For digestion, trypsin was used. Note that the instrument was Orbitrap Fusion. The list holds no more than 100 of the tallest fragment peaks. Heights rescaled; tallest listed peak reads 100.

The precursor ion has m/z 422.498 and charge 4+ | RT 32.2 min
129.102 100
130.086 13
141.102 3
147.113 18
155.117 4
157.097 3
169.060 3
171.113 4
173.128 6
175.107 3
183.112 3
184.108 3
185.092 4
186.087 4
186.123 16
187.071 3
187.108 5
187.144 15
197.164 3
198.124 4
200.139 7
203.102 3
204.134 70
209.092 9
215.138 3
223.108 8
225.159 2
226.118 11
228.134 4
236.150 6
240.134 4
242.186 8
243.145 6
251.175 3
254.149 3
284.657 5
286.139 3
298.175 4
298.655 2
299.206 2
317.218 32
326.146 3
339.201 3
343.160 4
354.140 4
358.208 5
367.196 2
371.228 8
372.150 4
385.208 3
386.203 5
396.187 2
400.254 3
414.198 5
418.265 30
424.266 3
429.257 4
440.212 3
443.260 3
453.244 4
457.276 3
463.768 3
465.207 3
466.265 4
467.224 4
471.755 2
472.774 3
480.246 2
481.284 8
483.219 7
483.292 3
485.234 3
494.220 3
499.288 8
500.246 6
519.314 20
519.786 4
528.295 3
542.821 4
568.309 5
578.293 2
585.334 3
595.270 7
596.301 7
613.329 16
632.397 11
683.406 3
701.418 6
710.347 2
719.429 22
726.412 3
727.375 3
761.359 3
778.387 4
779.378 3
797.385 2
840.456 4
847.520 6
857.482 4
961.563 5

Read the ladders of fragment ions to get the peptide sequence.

A neutral mass of 1685.963 Da follows from the precursor at m/z 422.498 with charge 4+.

y series, read from the C-terminus, starting from water plus a proton (19.018):
y1 147.113: +128.095 = K
y2 204.134: +57.021 = G
y3 317.218: +113.084 = L/I
y4 418.265: +101.047 = T
y5 519.314: +101.049 = T
y6 632.397: +113.083 = L/I
y7 719.429: +87.032 = S
y8 847.520: +128.091 = K
y9 961.563: +114.043 = N
How far from the last y ion to MH+? 725.41 = an unresolved gap

The b ladder begins at 1.007 (a proton) and is read from the N-terminus:
b2 242.186: +241.179 = perhaps K + L/I (order unknown)
b3 371.228: +129.042 = E
b(n) 499.288: +128.060 = perhaps Q, or A + G (order unknown)
b(n) 613.329: +114.041 = N
b(n) 726.412: +113.083 = L/I
b(n) 840.456: +114.044 = N

So far the sequence reads {241.179}E{128.060}NLNKSLTTLGK, with masses in place of the unread parts. I and L are not distinguished.

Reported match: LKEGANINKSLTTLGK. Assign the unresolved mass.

- LK: calculated 241.179, observed 241.179
- GA: calculated 128.059, observed 128.060
The peptide's calculated mass is 1685.968 Da.

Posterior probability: 99%
Fragment ions: y1-H2O (129.102); y2 (204.134); y3 (317.218); y4 (418.265); y7 (719.429); y5 (519.314); y1 (147.113); b6 (613.329); y2-H2O (186.123); LT-CO internal (187.144); y1-NH3 (130.086); y6 (632.397); y9++ (481.284); b2 (242.186); b3 (371.228); b5 (499.288); b6-NH3 (596.301); NI-CO internal (200.139); NK internal (243.145); y7-H2O (701.418); y8 (847.520); y2-NH3 (187.108); y9 (961.563); KEGA internal (386.203); TT-H2O internal (185.092); b8 (840.456); NI internal (228.134); EGAN internal (372.150); AN internal (186.087); LG internal (171.113); b10-NH3++ (519.786); TT internal (203.102); b10++ (528.295); b7 (726.412); EG internal (187.071); LT internal (215.138); y4-H2O (400.254); TT-CO internal (175.107); a6 (585.334); y9-NH3++ (472.774); INKS internal (443.260); y8++ (424.266); EG-H2O internal (169.060); b6-NH3++ (298.655); y3-H2O (299.206); b2-NH3 (225.159)